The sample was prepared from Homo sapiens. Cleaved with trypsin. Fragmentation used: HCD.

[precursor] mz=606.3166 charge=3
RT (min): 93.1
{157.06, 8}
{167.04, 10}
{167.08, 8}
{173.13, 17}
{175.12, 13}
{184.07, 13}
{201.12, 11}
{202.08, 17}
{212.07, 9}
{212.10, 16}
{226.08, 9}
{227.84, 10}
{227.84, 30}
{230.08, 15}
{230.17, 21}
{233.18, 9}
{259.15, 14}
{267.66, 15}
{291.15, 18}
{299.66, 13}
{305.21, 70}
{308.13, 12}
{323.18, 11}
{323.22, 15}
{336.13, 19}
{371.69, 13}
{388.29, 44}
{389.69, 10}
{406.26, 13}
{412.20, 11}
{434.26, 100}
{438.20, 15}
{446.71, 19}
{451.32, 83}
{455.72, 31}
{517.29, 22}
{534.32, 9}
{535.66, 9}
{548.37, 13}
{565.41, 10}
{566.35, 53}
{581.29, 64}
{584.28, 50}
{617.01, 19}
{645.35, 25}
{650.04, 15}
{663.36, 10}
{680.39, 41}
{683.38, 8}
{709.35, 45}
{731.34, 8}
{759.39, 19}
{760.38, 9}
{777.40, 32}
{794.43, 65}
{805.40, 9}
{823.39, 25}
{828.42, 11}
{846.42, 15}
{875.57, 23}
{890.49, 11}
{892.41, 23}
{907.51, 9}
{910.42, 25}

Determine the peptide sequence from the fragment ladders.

Precursor: m/z 606.3166; charge: 3+; neutral mass: 1815.928 Da.

y series, read from the C-terminus, beginning at water plus a proton (19.018):
y1 451.32: +432.30 = K(+304.21)
y2 566.35: +115.03 = D
y3 680.39: +114.04 = N
y4 794.43: +114.04 = N
y5 907.51: +113.08 = L/I
Intact peptide (MH+) less the final y ion: 909.43 = a gap, not read here

Starting from a proton (1.007), the b series reads from the N-terminus:
b1 434.26: +433.25 = E with the terminal +304.21
b2 581.29: +147.03 = M(+15.99)
b3 709.35: +128.06 = Q
b4 823.39: +114.04 = N
b5 910.42: +87.03 = S

This spectrum was matched to (tmtpro)-EM(ox)QNSLNNDK(tmtpro), which has a computed mass of 1815.928 Da. The ladders do not distinguish L from I.

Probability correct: 0.99
Identified fragments:
- y1, 451.32
- y2, 566.35
- y3, 680.39
- y4, 794.43
- y5, 907.51
- b1, 434.26
- b2, 581.29
- b3, 709.35
- b4, 823.39
- b5, 910.42
- y3-NH3, 663.36
- y4-NH3, 777.40
- y5-NH3, 890.49
- b2-CH4SO, 517.29
- b3-CH4SO, 645.35
- b4-CH4SO, 759.39
- b5-CH4SO, 846.42
- b5-H2O, 892.41
- a1, 406.26
- SL-CO internal, 173.13
- NS-H2O internal, 184.07
- SL internal, 201.12
- NS internal, 202.08
- ND internal, 230.08
- cleaved tag, 305.21